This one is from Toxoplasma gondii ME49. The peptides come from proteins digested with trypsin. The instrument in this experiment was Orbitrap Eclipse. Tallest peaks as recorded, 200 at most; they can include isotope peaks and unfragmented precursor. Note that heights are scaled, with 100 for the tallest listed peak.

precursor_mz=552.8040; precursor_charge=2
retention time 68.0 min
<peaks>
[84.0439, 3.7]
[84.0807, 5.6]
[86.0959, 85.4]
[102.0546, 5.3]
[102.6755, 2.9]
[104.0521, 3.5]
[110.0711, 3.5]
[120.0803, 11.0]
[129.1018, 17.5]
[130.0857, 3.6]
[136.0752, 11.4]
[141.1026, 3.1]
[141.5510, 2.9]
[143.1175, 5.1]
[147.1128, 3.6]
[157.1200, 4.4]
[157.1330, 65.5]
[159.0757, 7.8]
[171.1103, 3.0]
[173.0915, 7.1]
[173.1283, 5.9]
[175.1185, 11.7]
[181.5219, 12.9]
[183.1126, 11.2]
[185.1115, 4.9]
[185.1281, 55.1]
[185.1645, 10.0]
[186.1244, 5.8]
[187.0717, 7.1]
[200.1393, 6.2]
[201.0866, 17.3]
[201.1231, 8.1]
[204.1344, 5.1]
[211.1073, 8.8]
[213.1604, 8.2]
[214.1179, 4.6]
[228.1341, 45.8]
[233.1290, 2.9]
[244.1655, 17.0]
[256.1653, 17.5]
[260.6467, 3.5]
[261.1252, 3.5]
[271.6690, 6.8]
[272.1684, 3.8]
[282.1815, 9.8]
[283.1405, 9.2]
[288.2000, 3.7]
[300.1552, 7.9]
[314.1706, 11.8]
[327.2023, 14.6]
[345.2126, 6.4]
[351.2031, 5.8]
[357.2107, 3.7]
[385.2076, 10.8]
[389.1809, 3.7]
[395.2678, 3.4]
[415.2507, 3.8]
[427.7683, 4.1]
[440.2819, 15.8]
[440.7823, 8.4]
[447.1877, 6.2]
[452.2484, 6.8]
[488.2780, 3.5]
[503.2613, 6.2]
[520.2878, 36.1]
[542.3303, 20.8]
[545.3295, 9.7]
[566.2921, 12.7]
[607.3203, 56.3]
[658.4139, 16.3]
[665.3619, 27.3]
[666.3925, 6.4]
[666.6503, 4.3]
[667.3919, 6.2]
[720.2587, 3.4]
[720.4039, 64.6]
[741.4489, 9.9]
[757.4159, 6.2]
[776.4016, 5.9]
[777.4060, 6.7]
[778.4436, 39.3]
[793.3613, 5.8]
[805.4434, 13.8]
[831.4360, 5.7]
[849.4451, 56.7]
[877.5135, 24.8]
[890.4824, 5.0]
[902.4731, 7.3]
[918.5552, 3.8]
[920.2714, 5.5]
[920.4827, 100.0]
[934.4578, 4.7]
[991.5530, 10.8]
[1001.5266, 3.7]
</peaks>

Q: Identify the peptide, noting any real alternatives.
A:
  ALAELSPFTR [0.99]

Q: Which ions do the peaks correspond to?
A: 920.4827 [y8] | 86.0959 [immonium L/I] | 157.1330 [a2] | 720.4039 [y6] | 849.4451 [y7] | 607.3203 [y5] | 185.1281 [b2] | 520.2878 [y4] | 256.1653 [b3] | 201.0866 [int(AE)] | 314.1706 [int(LAE)] | 175.1185 [y1] | 183.1126 [int(LS-H2O)] | 120.0803 [immonium F] | 385.2076 [b4] | 201.1231 [int(LS)] | 902.4731 [y8-H2O] | 173.0915 [int(AE-CO)] | 503.2613 [y4-NH3] | 173.1283 [int(LS-CO)] | 831.4360 [y7-H2O] | 102.0546 [immonium E] | 84.0439 [immonium E-H2O] | 357.2107 [a4]

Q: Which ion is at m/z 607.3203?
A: The signal at m/z 607.3203 is annotated y5: the last 5 residues (SPFTR), charge 1+.